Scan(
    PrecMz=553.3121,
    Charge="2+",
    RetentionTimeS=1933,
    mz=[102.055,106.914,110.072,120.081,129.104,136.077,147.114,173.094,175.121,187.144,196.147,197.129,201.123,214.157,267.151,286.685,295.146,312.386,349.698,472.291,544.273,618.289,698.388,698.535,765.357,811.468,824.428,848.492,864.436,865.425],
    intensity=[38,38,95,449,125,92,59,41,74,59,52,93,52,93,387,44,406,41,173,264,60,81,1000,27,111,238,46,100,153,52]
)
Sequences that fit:
1. FFLPEPLSR (98%)
Chemical formula: C54H80N12O13 | Share of listed intensity explained: 68% | Backbone bonds with an ion: 4 of 8 | Protein's organism: Acididesulfobacillus acetoxydans | Order taken from the database: P4-E5, P6-S8
Assignments: y1 175.121 | y4 472.291 | y6 698.388 | y6++ 349.698 | y7 811.468 | b2 295.146 | a2 267.151 | int. LS 201.123 | immonium E 102.055 | immonium F 120.081

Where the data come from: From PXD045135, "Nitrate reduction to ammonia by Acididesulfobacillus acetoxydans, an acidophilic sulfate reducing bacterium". Taxonomy: Acididesulfobacillus acetoxydans. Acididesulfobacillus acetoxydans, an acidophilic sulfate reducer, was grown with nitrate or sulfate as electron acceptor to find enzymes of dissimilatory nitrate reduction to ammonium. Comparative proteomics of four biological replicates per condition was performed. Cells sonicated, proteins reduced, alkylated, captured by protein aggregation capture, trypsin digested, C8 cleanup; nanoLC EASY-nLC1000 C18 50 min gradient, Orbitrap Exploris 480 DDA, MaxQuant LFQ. Sample details: strain: DSM 29876; material: cells; medium: anoxic basal medium with glycerol and yeast extract; time: mid-exponential phase; treatment: nitrate as electron acceptor (20 mM nitrate). The protease here was trypsin. The spectra come from Orbitrap Exploris 480, and fragmentation was by HCD.